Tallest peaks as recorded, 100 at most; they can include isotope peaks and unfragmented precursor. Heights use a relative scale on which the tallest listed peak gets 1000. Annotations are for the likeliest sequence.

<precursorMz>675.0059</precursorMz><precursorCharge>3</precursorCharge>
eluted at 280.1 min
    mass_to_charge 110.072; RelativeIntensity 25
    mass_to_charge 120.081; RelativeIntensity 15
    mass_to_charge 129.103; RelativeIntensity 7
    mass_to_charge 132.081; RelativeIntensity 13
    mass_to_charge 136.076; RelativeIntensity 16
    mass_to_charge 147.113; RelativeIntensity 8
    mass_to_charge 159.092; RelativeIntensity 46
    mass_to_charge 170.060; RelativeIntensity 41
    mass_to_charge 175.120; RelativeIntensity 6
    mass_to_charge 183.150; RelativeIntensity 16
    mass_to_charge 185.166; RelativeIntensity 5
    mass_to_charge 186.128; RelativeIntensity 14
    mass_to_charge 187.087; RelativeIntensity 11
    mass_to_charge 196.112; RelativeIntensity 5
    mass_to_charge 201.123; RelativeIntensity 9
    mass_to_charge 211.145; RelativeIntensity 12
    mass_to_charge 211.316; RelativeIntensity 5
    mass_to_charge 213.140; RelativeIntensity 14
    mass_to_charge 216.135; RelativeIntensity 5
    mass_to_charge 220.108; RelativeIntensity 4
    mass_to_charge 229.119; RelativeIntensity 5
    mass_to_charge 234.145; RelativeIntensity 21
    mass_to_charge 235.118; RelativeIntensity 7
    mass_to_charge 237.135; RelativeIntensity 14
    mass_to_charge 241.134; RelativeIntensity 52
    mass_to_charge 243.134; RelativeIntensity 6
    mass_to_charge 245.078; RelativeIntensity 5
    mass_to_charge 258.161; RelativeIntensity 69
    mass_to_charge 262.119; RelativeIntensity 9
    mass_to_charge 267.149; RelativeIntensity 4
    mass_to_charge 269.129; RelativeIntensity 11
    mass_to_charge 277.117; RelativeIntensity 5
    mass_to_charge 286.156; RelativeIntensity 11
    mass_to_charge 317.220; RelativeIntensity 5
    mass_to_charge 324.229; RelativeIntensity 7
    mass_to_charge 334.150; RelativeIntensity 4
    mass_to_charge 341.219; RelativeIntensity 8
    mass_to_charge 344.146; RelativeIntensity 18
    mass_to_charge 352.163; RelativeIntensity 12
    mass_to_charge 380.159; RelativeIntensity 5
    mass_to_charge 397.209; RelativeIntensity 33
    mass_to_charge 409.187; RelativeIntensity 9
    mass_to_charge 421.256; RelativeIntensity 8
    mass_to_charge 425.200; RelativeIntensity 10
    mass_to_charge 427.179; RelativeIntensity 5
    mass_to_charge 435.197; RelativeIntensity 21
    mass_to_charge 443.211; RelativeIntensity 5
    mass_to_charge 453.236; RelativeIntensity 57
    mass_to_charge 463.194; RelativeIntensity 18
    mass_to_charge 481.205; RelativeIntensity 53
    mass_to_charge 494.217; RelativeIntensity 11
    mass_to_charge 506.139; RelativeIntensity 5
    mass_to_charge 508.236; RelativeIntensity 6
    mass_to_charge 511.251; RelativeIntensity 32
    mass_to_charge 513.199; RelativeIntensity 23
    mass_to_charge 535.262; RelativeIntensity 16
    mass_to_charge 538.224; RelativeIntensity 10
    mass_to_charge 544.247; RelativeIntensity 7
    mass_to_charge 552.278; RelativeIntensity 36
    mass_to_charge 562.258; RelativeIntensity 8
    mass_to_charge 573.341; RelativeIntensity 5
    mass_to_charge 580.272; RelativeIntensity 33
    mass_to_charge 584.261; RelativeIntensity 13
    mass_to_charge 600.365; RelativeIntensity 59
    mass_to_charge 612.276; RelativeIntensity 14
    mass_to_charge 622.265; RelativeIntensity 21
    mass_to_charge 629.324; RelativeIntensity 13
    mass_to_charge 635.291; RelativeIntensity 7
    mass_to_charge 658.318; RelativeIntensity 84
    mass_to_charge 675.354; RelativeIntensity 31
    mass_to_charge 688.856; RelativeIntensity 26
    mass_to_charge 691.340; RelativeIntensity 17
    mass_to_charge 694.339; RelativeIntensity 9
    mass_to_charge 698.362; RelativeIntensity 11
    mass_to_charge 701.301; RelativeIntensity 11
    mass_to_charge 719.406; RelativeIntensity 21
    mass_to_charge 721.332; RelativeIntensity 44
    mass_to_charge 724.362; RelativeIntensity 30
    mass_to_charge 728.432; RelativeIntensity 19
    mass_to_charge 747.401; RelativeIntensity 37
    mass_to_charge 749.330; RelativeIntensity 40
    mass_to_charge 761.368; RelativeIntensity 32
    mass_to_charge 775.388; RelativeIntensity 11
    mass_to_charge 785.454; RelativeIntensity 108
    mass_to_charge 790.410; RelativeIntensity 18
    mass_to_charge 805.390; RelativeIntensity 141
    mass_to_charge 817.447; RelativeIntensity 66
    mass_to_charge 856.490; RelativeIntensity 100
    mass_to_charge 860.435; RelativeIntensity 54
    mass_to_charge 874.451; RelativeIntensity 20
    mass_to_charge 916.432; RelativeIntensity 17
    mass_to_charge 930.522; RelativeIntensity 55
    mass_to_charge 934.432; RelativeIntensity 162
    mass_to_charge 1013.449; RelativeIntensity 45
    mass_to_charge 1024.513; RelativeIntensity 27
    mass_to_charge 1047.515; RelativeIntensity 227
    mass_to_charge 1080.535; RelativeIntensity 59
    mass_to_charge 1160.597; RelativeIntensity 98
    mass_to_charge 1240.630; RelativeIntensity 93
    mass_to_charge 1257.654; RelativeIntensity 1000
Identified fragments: 147.113 [y1 +K], 234.145 [y2 +S], 397.209 [y3 +Y], 511.251 [y4 +N], 658.318 [y5 +F], 805.390 [y6 +F], 934.432 [y7 +E], 1047.515 [y8 +L], 1160.597 [y9 +L], 1257.654 [y10 +P], 747.401 [y12^2 +VH], 286.156 [b2 +WV], 129.103 [y1-H2O], 216.135 [y2-H2O], 1240.630 [y10-NH3], 688.856 [y11-H2O^2], 258.161 [a2], 183.150 [int PL-CO], 201.123 [int VE-CO], 211.145 [int PL], 229.119 [int VE], 235.118 [int HP], 237.135 [int VH], 243.134 [int LE], 245.078 [int ED], 262.119 [int FN], 277.117 [int EF], 324.229 [int PLL], 344.146 [int VED], 352.163 [int DVH], 409.187 [int FFN], 443.211 [int VEDV], 481.205 [int EDVH], 110.072 [imm H], 120.081 [imm F], 136.076 [imm Y], 159.092 [imm W]
Best match: WVEDVHPLLEFFNYSK - 99%
PTMs: none
Formula: C98H135N21O26
Intensity explained: 62%
Backbone bonds with an ion: 12 of 15
From protein: Uncharacterized protein (BN1205_024640, V4ZPQ9)
Observed mass: 2021.996 Da
Order not shown by the fragments: W1-V2, E3-D4, V5-H6

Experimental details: Organisms in this study: Homo sapiens and Toxoplasma gondii RH. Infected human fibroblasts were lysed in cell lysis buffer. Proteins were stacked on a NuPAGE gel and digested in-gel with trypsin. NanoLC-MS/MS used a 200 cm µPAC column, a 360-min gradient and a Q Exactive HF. Conditions of this sample: strain: RH AP2XII-1 mAID / AP2XI-2 mAID; material: infected human foreskin fibroblast cells; genotype: AP2XII-1 and AP2XI-2 conditional double knockdown (auxin-inducible degron); treatment: indole-3-acetic acid (AP2 depletion); time: 48 h; medium: DMEM with 10% fetal bovine serum. Digested with trypsin. Instrument = Q Exactive HF.